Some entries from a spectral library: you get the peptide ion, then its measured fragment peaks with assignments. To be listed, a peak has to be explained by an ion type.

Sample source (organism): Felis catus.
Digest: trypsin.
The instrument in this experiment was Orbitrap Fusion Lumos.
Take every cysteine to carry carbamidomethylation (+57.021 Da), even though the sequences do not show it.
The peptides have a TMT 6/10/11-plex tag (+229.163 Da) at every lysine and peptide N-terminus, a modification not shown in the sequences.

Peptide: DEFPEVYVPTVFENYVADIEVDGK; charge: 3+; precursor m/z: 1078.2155
120.080 134 immonium F
136.075 453 immonium Y
171.113 156 internal VA
181.097 193 internal PT-H2O
199.108 142 internal PT
201.123 153 internal TV
230.169 253 intact tag
345.194 173 b1
376.276 293 y1
433.296 793 y2
445.243 148 internal PTVF
474.241 194 b2
548.322 282 y3
621.306 546 b3
647.390 274 y4
688.328 175 internal PTVFEN
776.430 354 y5
847.400 619 b5
889.515 258 y6
946.470 872 b6
1004.548 271 y7
1075.577 400 y8
1109.532 872 b7
1174.640 254 y9
1208.602 999 b8
Certainty: 0.99